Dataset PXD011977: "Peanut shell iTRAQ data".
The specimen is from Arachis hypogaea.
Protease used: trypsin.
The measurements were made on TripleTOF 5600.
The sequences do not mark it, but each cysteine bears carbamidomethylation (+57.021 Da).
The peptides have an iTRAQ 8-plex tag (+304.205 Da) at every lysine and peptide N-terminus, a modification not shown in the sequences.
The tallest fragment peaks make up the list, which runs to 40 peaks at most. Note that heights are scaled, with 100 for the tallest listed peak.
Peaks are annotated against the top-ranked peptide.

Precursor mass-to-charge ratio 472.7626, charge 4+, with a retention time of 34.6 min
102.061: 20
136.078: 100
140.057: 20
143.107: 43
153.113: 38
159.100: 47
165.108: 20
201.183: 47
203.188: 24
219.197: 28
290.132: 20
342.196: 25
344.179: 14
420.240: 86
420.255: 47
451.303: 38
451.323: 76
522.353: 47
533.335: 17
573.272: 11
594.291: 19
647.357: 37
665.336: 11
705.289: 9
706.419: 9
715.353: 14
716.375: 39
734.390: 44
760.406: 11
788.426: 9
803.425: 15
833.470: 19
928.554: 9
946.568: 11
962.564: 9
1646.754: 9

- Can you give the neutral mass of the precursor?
  The calculation (m/z − 1.00728) × 4 returns 1887.021 Da.

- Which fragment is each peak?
  136.078 (imm Y); 420.240 (b1); 451.323 (y1); 522.353 (y2); 647.357 (b3); 716.375 (b4-H2O); 734.390 (b4); 833.470 (b5); 928.554 (b6-H2O); 946.568 (b6)

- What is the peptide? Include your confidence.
  DINSVLEQYAK (almost certain, 99%)

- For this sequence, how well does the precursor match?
  Expected m/z 472.7714; deviation -18.5 ppm.

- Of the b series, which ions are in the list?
  b1, b3, b4, b5 and b6.